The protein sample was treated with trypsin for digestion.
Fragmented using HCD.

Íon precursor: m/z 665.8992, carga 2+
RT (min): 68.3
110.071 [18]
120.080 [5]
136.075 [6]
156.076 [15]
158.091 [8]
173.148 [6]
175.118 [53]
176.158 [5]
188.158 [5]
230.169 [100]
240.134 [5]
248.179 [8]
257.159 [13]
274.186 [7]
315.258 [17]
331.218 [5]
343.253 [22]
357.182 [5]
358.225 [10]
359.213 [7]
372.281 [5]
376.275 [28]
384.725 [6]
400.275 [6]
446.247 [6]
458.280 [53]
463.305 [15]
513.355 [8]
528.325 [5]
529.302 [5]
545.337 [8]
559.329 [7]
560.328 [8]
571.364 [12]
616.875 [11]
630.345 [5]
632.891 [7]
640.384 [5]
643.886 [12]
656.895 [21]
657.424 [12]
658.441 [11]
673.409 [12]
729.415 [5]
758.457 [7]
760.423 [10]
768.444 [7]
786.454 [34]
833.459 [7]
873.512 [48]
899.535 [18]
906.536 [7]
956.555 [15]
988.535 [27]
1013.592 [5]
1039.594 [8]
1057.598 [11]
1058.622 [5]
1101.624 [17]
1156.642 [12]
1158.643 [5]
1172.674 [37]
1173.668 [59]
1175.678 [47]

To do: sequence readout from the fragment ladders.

Converting the precursor at m/z 665.8992 (2+) to neutral mass gives 1329.784 Da.

y ladder from the C-terminus, baseline water + proton = 19.018:
y1 175.118: +156.100 = R
y2 274.186: +99.068 = V
y(n) 545.337: +271.151 = an open gap
y(n) 760.423: +215.086 = a gap that may be N + T, or Q + S (this step gives no order)
y(n) 873.512: +113.089 = L/I
y(n) 988.535: +115.023 = D
From the last y ion to the intact peptide (MH+): 342.26 = L/I with the terminal +229.16

b fragments, read from the N-terminus, starting with one proton (1.007):
b1 343.253: +342.246 = L/I with the terminal +229.16
b2 458.280: +115.027 = D
b3 571.364: +113.084 = L/I
b5 786.454: +215.090 = a gap that may be N + T, or Q + S (this step gives no order)
b6 899.535: +113.081 = L/I
b7 956.555: +57.020 = G
b8 1057.598: +101.043 = T
Last b ion to whole peptide (MH+, less water): 255.18 = a gap that may be R + V (this step gives no order)

These singly charged ions give only part of the sequence: (+229.16)-LDL[215.090 Da]LGTVR. L is written for L/I.

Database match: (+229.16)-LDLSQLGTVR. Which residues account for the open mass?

- SQ: calculated 215.091, observed 215.090
Whole peptide: calculated 1329.782 Da, measured 1329.784.

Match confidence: confident, 99%
Fragment ions: {"158.091": "y1-NH3", "175.118": "y1", "230.169": "cleaved tag", "257.159": "y2-NH3", "274.186": "y2", "315.258": "a1", "343.253": "b1", "458.280": "b2", "545.337": "y5", "571.364": "b3", "640.384": "b4-H2O", "656.895": "parent-H2O^2", "758.457": "a5", "760.423": "y7", "768.444": "b5-H2O", "786.454": "b5", "873.512": "y8", "899.535": "b6", "956.555": "b7", "988.535": "y9", "1039.594": "b8-H2O", "1057.598": "b8"}